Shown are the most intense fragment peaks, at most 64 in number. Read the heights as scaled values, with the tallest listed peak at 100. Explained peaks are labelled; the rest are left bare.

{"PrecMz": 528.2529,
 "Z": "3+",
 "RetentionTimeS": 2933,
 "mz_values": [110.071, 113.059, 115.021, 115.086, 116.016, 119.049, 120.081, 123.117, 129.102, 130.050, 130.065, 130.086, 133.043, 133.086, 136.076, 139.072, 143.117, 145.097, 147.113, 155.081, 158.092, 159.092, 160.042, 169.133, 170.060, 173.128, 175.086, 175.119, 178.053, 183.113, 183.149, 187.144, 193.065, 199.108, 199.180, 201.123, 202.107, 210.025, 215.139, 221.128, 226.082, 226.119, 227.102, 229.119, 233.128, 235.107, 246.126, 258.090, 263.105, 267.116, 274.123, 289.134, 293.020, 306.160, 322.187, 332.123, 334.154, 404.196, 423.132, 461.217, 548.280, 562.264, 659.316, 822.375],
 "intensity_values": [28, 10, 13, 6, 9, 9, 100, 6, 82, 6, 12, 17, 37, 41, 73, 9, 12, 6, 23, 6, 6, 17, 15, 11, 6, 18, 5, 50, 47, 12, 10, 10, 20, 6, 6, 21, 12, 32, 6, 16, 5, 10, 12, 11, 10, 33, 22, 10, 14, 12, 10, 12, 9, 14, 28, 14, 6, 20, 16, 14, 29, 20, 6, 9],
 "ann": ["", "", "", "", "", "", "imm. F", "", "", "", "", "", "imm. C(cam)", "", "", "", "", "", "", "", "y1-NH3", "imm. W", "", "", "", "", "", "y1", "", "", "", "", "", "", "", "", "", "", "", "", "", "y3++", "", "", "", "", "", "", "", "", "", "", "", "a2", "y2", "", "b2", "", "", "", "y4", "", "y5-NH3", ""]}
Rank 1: WFVTC(+57.02)VNQPEFR
Confidence: 90%
Alternatives: none close
PTMs: carbamidomethylation on C5
Elemental formula: C73H103N19O19S
Calculated monoisotopic mass: 1581.7398 Da
Cleavages seen: 5 of 11
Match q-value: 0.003
Observed mass: 1581.737 Da
Order not fixed by the main ion series: W1-F2, V3-Q8

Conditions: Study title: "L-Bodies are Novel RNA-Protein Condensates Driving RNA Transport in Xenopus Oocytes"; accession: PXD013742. Origin (species): Xenopus laevis. Experimental condition: material: oocyte lysate, cross-linked, size-exclusion void-volume fractions; time: stage II oocyte; treatment: control IgG immunoprecipitation. Enzyme used for proteolysis: trypsin. What were the spectra measured on? Q Exactive.